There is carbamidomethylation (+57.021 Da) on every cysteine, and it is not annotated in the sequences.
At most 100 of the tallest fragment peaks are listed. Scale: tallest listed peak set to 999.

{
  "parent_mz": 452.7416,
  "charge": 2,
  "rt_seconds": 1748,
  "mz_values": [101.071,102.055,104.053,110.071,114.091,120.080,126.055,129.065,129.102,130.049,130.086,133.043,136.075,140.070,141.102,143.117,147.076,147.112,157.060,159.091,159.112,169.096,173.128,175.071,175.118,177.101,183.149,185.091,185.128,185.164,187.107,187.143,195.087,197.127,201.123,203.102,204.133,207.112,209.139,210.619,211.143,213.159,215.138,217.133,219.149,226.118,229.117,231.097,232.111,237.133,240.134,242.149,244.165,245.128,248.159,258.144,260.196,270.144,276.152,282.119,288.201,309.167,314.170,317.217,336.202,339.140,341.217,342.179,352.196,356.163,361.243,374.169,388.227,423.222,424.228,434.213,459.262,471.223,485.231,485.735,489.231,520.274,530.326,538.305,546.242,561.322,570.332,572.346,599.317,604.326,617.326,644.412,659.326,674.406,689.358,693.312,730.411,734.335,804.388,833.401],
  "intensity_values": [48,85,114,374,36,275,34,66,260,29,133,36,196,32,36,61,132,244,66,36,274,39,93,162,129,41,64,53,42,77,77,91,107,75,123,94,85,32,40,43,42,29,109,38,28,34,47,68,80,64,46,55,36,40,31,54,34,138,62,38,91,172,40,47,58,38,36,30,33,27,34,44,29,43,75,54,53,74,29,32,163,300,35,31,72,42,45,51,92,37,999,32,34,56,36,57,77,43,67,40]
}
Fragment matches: imm. E at 102.055; imm. F at 120.080; y1-H2O at 129.102; y1-NH3 at 130.086; a2 at 147.076; y1 at 147.112; b2-H2O at 157.060; b2 at 175.071; y2-H2O at 258.144; b3-H2O at 270.144; y2 at 276.152; y5++ at 309.167; internal PPF at 342.179; internal PFE at 374.169; y3 at 423.222; internal PPFE at 471.223; y4 at 520.274; y5-H2O at 599.317; y5 at 617.326; y6 at 730.411
Sequences that fit: {"SSLPPFEK": 0.99}
Mods: none
Formula: C42H65N9O13
Calculated mass: 903.4702 Da
Precursor mass error: -1.7 ppm
Matched intensity: 41%
Bond coverage: 6 of 7
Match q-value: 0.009
Protein match: phosphoenolpyruvate carboxykinase (GTP) (LOC116303070, A0A6P8IMW7)
Protein positions: 31-38
Measured neutral mass: 903.469 Da
Stretches of unproven order: none

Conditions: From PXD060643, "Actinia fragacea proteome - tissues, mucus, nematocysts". Sampled organism(s): Actinia fragacea. Sample details: extract: SDT buffer protein extract, trypsin digest. Peptides were generated by digestion with trypsin. Instrument: Q Exactive HF; fragmentation: HCD.